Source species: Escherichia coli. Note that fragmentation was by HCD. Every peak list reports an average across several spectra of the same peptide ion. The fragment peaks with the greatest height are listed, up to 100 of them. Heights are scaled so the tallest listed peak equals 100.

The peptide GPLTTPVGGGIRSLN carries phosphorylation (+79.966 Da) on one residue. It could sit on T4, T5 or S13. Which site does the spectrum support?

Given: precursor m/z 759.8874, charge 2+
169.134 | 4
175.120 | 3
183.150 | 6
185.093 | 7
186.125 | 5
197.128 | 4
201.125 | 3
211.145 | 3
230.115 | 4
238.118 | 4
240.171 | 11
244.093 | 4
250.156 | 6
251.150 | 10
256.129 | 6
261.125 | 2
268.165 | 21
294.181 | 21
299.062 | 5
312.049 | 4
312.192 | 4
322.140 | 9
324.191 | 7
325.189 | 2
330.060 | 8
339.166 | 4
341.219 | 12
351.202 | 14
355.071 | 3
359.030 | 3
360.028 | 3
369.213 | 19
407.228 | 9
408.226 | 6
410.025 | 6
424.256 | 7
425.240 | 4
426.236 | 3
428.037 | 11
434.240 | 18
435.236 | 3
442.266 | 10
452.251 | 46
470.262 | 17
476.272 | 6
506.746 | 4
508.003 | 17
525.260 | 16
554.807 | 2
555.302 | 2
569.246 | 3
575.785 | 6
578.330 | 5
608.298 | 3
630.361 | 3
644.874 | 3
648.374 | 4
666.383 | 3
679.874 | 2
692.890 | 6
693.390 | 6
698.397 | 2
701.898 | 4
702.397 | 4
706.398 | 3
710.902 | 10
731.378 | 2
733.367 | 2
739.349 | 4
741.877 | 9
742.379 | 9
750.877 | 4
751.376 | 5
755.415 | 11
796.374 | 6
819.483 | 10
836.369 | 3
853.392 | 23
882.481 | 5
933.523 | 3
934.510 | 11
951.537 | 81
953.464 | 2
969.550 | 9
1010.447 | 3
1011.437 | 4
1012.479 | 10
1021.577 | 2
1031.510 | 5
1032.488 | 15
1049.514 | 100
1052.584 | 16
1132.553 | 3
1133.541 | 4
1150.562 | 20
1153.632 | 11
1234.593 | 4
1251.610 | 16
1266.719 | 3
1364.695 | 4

When tested against b5 at 470.262, y8 at 853.392 and y10 at 1049.514, the placement at S13 holds and the placement at T5 does not. S13, not T4, is consistent with y8 at 853.392, y10 at 1049.514 and y11 at 1150.562. It is on S13, making the peptide GPLTTPVGGGIRS(ph)LN.

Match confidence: 99%
Explained peaks:
169.134 → int PV-28
183.150 → int PL-28
197.128 → int PV
211.145 → int PL
240.171 → a3
250.156 → b3-18
268.165 → b3
294.181 → int PLT-18
312.192 → int PLT
341.219 → a4
351.202 → b4-18
369.213 → b4
442.266 → a5
452.251 → b5-18
470.262 → b5
476.272 → y10-98^2
525.260 → y10^2
569.246 → y4
575.785 → y11^2
644.874 → b14-98^2
648.374 → b7-18
666.383 → b7
698.397 → y7-98
710.902 → precursor-98^2
731.378 → y14^2
739.349 → y6
750.877 → precursor-18^2
751.376 → precursor-17^2
755.415 → y8-98
796.374 → y7
836.369 → y8-17
853.392 → y8
951.537 → y10-98
1031.510 → y10-18
1032.488 → y10-17
1049.514 → y10
1052.584 → y11-98
1132.553 → y11-18
1133.541 → y11-17
1150.562 → y11
1153.632 → y12-98
1234.593 → y12-17
1251.610 → y12
1266.719 → y13-98
1364.695 → y13